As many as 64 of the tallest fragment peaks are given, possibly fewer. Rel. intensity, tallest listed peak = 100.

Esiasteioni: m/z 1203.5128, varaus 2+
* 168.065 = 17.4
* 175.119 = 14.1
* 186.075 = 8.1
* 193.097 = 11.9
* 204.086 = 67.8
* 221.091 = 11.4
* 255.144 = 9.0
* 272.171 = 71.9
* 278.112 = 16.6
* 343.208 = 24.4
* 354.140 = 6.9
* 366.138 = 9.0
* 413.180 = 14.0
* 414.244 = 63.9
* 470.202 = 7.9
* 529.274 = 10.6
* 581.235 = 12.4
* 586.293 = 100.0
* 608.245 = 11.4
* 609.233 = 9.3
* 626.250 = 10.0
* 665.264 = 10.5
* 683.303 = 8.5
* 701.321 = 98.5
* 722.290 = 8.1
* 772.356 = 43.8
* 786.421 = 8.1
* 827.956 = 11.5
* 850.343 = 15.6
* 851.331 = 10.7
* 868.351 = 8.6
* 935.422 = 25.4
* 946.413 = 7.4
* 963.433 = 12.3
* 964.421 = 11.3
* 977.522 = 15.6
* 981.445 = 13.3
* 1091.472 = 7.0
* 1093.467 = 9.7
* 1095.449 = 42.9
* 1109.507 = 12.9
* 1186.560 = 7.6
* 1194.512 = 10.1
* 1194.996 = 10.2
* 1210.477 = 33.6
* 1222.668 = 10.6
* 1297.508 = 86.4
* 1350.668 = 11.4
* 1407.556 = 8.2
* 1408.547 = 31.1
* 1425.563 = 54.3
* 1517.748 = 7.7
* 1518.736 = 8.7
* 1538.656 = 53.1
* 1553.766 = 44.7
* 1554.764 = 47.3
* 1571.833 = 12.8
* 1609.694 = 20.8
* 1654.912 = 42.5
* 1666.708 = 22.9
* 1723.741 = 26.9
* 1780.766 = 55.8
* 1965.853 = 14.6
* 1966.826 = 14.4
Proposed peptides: {"GYGYGQGGGALQSDC[Carbamidomethyl]YAN[Deamidated]GDAAPR": "99%"}
Bonds covered: 21 of 23
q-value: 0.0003
Matched peaks:
586.293 y(6)
701.321 y(7)
1297.508 y(12)
272.171 y(2)
414.244 y(4)
1780.766 y(18)
1425.563 y(13)
1538.656 y(14)
772.356 y(8)
1095.449 y(10)
1210.477 y(11)
1408.547 y(13)-NH3
1723.741 y(17)
935.422 y(9)
343.208 y(3)
1666.708 y(16)
1609.694 y(15)
278.112 b(3)
850.343 b(10)-H2O
1965.853 y(20)
175.119 y(1)
981.445 b(11)
1109.507 b(12)
963.433 b(11)-H2O
193.097 a(2)
221.091 b(2)
608.245 b(6)-H2O
964.421 b(11)-NH3
851.331 b(10)-NH3
529.274 y(5)
665.264 b(7)-H2O
1194.996 p-NH3 2+
1194.512 p-H2O 2+
626.250 b(6)
1093.467 y(22) 2+
609.233 b(6)-NH3
255.144 y(2)-NH3
868.351 b(10)
683.303 y(7)-H2O
1407.556 y(13)-H2O
722.290 b(8)-H2O

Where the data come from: The sample was prepared from Nasonia vitripennis. Enzyme used for proteolysis: trypsin. Acquired on Q Exactive HF.